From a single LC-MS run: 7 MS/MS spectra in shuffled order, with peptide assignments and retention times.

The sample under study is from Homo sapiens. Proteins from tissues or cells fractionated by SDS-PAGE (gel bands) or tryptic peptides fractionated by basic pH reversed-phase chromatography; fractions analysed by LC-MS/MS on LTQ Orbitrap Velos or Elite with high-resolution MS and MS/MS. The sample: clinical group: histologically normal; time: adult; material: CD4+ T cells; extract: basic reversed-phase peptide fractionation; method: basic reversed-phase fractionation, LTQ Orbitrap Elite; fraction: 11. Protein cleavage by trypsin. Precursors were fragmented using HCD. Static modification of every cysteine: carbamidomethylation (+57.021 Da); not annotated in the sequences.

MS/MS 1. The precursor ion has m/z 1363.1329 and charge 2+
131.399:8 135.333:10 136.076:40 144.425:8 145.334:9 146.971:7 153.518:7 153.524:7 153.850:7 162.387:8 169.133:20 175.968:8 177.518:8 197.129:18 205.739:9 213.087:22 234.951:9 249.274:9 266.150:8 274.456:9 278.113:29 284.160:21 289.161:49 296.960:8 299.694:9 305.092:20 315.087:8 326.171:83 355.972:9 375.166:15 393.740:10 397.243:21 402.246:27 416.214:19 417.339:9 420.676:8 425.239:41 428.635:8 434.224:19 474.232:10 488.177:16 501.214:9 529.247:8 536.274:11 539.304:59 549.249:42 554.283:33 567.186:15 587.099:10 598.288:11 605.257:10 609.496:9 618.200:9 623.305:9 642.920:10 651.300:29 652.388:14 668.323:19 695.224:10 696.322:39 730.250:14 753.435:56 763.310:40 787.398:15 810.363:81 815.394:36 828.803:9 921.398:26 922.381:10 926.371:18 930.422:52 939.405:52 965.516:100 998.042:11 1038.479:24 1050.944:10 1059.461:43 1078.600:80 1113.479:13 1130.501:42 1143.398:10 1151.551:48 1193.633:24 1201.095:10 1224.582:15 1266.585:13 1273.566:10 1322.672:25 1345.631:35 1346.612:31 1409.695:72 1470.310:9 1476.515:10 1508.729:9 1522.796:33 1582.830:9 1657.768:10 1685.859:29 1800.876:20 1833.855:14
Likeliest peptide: (+43.01)-AYPVSGCFDYLSEDLPDTIHIGGR
P(correct): 99%
Assignments:
imm Y 136.076
int(PVS-18) 266.150
b2 278.113
int(PVS) 284.160
y3 289.161
int(SGC) 305.092
int(DLP) 326.171
b3 375.166
y4 402.246
b4 474.232
int(PVSGC) 501.214
y5 539.304
y6 652.388
y7 753.435
y9 965.516
y10 1078.600
y11 1193.633
y22(2+) 1224.582
y12 1322.672
y13 1409.695
y14 1522.796
y15 1685.859
y16 1800.876
Retention time: 71.3 min

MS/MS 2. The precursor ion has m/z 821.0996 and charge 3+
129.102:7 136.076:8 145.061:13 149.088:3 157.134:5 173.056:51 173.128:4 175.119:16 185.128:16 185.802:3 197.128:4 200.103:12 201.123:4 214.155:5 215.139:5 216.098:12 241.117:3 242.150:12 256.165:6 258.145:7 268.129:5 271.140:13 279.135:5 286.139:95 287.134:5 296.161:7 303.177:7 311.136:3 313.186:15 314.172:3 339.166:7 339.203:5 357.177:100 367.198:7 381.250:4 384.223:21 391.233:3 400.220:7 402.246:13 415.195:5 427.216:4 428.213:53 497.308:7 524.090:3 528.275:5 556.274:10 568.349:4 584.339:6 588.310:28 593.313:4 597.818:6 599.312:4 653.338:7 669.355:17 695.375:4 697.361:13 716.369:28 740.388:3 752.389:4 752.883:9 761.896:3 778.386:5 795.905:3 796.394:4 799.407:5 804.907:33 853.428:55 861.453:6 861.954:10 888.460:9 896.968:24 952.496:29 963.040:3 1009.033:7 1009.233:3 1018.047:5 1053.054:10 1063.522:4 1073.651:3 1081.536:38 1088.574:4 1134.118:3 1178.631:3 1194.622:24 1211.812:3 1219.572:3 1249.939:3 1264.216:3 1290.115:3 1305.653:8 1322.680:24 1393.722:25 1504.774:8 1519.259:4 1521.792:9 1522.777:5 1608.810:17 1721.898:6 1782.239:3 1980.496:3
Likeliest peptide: (+43.01)-ELAAQLALSQAQLEVHQGEVQR
P(correct): 99%
Assignments:
a1 145.061
int(LA-28) 157.134
b1 173.056
int(LS-28) 173.128
y1 175.119
int(LA) 185.128
int(AQ) 200.103
int(LS) 201.123
int(QL-28) 214.155
int(SQ) 216.098
int(QL) 242.150
int(LAA) 256.165
a2 258.145
b2-18 268.129
int(AAQ) 271.140
b2 286.139
int(SQA) 287.134
y2 303.177
int(AQL) 313.186
b3-18 339.166
b3 357.177
int(LAAQ) 384.223
a4 400.220
y3 402.246
int(SQAQ) 415.195
y7(2+) 427.216
b4 428.213
a5 528.275
b5 556.274
y5 588.310
y10(2+) 597.818
b6 669.355
y12(2+) 697.361
y6 716.369
b7 740.388
y13-18(2+) 752.389
y13-17(2+) 752.883
y14-18(2+) 795.905
y14-17(2+) 796.394
y14(2+) 804.907
y7 853.428
y15(2+) 861.453
y15(2+) isotope 861.954
y16-17(2+) 888.460
y16(2+) 896.968
y8 952.496
y18-17(2+) 1009.033
y19(2+) 1053.054
y9-18 1063.522
y9 1081.536
y20(2+) 1088.574
y10 1194.622
y11-17 1305.653
y11 1322.680
y12 1393.722
y14 1608.810
y15 1721.898
Retention time: 65.4 min

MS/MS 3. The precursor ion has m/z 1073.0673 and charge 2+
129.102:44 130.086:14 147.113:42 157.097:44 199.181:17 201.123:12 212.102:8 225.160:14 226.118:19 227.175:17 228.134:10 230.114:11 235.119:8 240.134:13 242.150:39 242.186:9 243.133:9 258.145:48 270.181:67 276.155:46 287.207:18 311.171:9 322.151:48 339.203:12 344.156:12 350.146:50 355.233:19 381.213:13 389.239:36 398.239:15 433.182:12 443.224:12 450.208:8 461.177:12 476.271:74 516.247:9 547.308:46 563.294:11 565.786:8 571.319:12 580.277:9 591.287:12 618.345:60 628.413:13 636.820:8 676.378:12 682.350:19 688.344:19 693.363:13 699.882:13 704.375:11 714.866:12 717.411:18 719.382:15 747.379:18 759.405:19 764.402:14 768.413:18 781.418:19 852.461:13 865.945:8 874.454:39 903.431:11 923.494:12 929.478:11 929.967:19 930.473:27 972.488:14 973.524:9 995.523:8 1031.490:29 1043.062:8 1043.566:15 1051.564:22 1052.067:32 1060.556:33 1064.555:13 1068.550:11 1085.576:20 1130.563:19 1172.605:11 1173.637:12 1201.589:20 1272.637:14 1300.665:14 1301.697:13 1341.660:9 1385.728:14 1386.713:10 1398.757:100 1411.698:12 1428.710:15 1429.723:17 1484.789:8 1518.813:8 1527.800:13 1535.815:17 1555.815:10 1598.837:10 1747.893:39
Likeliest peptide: (+43.01)-LIQPDHPQISQQVAASLEK
P(correct): 99%
Assignments:
a1 129.102
y1-17 130.086
y1 147.113
b1 157.097
int(IS) 201.123
int(AAS-18) 212.102
int(QP) 226.118
int(QV) 228.134
int(AAS) 230.114
int(HP) 235.119
int(IQ) 242.150
a2 242.186
int(LE) 243.133
y2-18 258.145
b2 270.181
y2 276.155
int(IQP) 339.203
int(SQQ) 344.156
int(PDH) 350.146
b3-17 381.213
y3 389.239
b3 398.239
int(SQQV) 443.224
y4 476.271
y5 547.308
y6 618.345
int(PQISQQ) 682.350
int(PDHPQI) 688.344
y13(2+) 699.882
b12(2+) 714.866
y7 717.411
a6 719.382
b6 747.379
y14-18(2+) 759.405
b13(2+) 764.402
y14(2+) 768.413
y16-17(2+) 865.945
y16(2+) 874.454
y17-18(2+) 929.478
y17-17(2+) 929.967
y17-17(2+) isotope 930.473
b8 972.488
y9 973.524
y10 1060.556
parent-17(2+) 1064.555
b9-17 1068.550
b9 1085.576
b10 1172.605
y11 1173.637
b11 1300.665
y12 1301.697
y13 1398.757
b12-17 1411.698
b12 1428.710
b12 isotope 1429.723
b13 1527.800
y14 1535.815
b14 1598.837
y16 1747.893
Retention time: 57.5 min

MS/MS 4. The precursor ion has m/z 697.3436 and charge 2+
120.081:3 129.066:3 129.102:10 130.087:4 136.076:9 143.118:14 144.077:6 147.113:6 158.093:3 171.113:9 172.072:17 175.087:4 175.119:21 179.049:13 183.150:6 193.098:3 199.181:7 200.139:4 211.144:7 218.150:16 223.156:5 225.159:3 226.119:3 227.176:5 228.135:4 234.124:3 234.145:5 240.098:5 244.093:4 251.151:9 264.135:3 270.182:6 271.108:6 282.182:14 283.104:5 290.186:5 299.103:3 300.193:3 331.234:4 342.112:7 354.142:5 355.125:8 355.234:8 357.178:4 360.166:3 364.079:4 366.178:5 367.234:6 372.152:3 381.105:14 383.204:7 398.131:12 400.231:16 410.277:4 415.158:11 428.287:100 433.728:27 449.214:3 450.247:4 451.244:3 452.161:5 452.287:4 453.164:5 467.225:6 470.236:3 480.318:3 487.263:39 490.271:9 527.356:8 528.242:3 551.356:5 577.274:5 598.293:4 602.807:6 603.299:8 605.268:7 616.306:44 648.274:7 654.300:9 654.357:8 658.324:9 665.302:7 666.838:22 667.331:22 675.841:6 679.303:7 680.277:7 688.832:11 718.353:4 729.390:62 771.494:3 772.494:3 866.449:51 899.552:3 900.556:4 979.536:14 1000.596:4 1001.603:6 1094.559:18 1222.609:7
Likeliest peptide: (+43.01)-QQDLHLESPQR
P(correct): 99%
Assignments:
a1 144.077
y1-17 158.093
b1 172.072
y1 175.119
int(LH-28) 223.156
int(PQ) 226.119
int(QD) 244.093
int(LH) 251.151
b2-17 283.104
int(QDL) 357.178
int(DLH) 366.178
y3-17 383.204
b3-17 398.131
y3 400.231
b3 415.158
y7(2+) 433.728
int(HLES) 467.225
y4-17 470.236
y4 487.263
y8(2+) 490.271
b4 528.242
y5-18 598.293
y10-18(2+) 602.807
y10-17(2+) 603.299
y5 616.306
b5-17 648.274
b5 665.302
parent-17(2+) 688.832
y6 729.390
y7 866.449
y8 979.536
y9 1094.559
y10 1222.609
Retention time: 30.4 min

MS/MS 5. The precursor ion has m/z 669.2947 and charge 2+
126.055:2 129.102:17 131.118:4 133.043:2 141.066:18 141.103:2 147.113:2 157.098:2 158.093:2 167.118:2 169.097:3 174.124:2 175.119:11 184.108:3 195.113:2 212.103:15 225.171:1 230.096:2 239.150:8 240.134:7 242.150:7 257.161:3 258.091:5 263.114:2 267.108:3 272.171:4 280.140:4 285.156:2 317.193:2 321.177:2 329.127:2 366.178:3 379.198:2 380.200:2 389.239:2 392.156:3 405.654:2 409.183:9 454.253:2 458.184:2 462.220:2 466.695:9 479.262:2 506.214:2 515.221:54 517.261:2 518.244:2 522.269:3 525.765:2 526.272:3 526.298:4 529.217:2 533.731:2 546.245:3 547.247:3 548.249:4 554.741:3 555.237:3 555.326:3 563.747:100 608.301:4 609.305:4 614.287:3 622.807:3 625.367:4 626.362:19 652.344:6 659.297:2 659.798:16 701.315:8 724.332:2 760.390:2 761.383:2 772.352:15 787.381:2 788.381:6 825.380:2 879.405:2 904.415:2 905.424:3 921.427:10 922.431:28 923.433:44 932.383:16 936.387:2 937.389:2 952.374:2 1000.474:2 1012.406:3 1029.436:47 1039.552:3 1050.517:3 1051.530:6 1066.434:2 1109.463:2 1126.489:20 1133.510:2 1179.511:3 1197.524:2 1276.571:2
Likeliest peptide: (+43.01)-PAPPCASCHAAR
P(correct): 99%
Assignments:
imm C(cam) 133.043
b1 141.066
int(AP-28) 141.103
y1-17 158.093
int(PP-28) 167.118
int(AP) 169.097
y1 175.119
a2 184.108
int(PP) 195.113
b2 212.103
int(PC-28) 230.096
int(PC) 258.091
int(HAA) 280.140
y3 317.193
int(PCA) 329.127
y4 454.253
y8-17(2+) 458.184
y8(2+) 466.695
y9-18(2+) 506.214
y9(2+) 515.221
y10-18(2+) 554.741
y10-17(2+) 555.237
y10(2+) 563.747
y5 614.287
y6 701.315
y7 772.352
y8 932.383
y9-17 1012.406
y9 1029.436
y10-17 1109.463
y10 1126.489
y11-18 1179.511
y11 1197.524
Retention time: 17.1 min

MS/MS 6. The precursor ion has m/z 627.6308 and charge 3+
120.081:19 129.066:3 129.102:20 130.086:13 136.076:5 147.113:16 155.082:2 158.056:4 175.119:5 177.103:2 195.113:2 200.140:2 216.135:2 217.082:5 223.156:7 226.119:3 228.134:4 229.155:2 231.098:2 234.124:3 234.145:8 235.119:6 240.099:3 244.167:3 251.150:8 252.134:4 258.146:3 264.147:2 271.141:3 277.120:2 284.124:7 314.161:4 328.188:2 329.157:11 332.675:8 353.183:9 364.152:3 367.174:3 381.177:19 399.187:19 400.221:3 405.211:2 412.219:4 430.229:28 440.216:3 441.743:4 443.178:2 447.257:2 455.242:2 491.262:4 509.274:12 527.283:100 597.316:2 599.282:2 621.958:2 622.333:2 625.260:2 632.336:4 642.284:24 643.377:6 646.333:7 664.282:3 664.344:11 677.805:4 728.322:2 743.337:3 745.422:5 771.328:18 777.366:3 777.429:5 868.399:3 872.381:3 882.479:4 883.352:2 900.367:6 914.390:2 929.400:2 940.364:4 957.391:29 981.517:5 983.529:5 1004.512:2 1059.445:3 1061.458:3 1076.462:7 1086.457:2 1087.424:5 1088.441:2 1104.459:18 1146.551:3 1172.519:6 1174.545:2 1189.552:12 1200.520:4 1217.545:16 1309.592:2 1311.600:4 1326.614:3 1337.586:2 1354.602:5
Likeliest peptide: (+43.01)-ERPTDEEGFLHPPGEK
P(correct): 99%
Assignments:
imm F 120.081
y1-18 129.102
y1-17 130.086
y1 147.113
int(PG) 155.082
int(PP) 195.113
int(TD) 217.082
int(LH-28) 223.156
int(HP) 235.119
int(LH) 251.150
int(PPG) 252.134
y2-18 258.146
y5(2+) 264.147
int(PGE) 284.124
b2 329.157
y6(2+) 332.675
int(PPGE) 381.177
y4-18 412.219
y4 430.229
int(PTDE) 443.178
int(GFLH) 455.242
y9(2+) 491.262
y5-18 509.274
y5 527.283
parent-17(3+) 621.958
b5-17 625.260
b5 642.284
y6-18 646.333
y6 664.344
b11(2+) 677.805
a6 743.337
b6 771.328
y7 777.429
a7 872.381
b7 900.367
a8 929.400
b8-17 940.364
b8 957.391
y9 981.517
a9 1076.462
b9-18 1086.457
b9-17 1087.424
b9 1104.459
a10 1189.552
b10-17 1200.520
b10 1217.545
a11 1326.614
b11-17 1337.586
b11 1354.602
Retention time: 42.7 min

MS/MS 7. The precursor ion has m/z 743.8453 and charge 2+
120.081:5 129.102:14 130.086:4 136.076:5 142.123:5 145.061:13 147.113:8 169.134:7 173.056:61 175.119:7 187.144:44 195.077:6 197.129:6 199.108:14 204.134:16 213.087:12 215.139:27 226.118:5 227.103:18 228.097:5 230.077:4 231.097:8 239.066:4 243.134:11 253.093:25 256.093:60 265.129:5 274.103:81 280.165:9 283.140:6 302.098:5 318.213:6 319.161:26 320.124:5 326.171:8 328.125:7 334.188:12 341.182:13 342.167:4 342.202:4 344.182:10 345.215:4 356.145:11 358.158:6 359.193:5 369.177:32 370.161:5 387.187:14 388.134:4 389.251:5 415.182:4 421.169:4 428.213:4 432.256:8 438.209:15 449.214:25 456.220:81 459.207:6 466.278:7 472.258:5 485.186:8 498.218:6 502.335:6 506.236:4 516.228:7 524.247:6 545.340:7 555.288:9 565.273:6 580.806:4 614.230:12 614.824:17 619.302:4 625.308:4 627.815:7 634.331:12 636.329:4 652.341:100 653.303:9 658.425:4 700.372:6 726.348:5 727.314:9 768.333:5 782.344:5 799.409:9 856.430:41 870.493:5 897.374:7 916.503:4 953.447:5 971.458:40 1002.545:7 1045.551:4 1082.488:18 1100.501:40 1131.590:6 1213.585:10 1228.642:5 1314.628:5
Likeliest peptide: (+43.01)-ETLEDGFPVHDGK
P(correct): 99%
Assignments:
imm F 120.081
y1-18 129.102
y1-17 130.086
a1 145.061
y1 147.113
int(PV-28) 169.134
b1 173.056
int(TL-28) 187.144
int(PV) 197.129
y2 204.134
int(TL) 215.139
int(LE) 243.134
int(HD) 253.093
b2-18 256.093
b2 274.103
int(EDG) 302.098
y3 319.161
int(DGF) 320.124
int(TLE-18) 326.171
int(PVH) 334.188
int(TLE) 344.182
int(LED) 358.158
a3 359.193
b3-18 369.177
b3 387.187
int(LEDG) 415.182
y4-18 438.209
int(PVHD) 449.214
y4 456.220
int(TLED) 459.207
b4-18 498.218
int(PVHDG) 506.236
b4 516.228
y5 555.288
y6-18 634.331
y6 652.341
y7 799.409
y8 856.430
y9-18 953.447
y9 971.458
y10-18 1082.488
y10 1100.501
y11 1213.585
y12 1314.628
Retention time: 47.1 min